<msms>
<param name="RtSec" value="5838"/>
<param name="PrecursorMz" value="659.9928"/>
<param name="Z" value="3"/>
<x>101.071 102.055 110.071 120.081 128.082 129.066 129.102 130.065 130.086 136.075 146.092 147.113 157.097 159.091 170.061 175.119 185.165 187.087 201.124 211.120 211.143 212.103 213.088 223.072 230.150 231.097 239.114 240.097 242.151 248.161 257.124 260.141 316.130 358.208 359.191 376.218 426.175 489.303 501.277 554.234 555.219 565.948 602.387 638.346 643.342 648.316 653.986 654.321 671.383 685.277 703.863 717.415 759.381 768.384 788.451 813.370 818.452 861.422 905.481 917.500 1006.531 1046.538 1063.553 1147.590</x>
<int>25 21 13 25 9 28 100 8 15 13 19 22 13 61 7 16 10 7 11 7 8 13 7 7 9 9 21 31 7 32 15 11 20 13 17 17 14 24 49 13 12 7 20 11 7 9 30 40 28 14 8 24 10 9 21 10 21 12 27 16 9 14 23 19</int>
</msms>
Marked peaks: y1 +K = 147.11; y2 +T = 248.16; y3 +Q = 376.22; y4 +L = 489.30; y5 +L = 602.39; y6 +D = 717.42; y7 +A = 788.45; y8 +E = 917.50; y9 +E = 1046.54; y10 +T = 1147.59; y11²⁺ +K = 638.35; y12²⁺ +M = 703.86; y13²⁺ +E = 768.38; y14²⁺ +W = 861.42; b2 +QQ = 257.12; y1-H2O = 129.10; y1-NH3 = 130.09; y2-H2O = 230.15; y3-H2O = 358.21; y3-NH3 = 359.19; y13-H2O²⁺ = 759.38; b2-H2O = 239.11; b2-NH3 = 240.10; b3-NH3 = 426.18; b4-H2O = 554.23; b4-NH3 = 555.22; b5-H2O = 685.28; b6-H2O = 813.37; a1 = 101.07; p-H2O³⁺ = 653.99; p-NH3³⁺ = 654.32; int TE-H2O = 213.09; int TE = 231.10; int LQ = 242.15; int MK = 260.14; int WE = 316.13; Imm-E = 102.06; Imm-W = 159.09
Peptide: QQWEMKTEEADLLQTK 0.99
Molecular formula: C85H136N22O30S; Theoretical neutral mass: 1976.9513 Da; Precursor error: +2.6 ppm; Explained intensity: 66%; Backbone bonds with an ion: 14 of 15; Organism: Homo sapiens; Order taken from the database: none

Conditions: Taxonomy: Homo sapiens. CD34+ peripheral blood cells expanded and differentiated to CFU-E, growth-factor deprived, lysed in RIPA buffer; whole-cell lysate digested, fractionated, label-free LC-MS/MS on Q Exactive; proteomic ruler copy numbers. Proteins were digested with trypsin. Precursor fragmentation: HCD.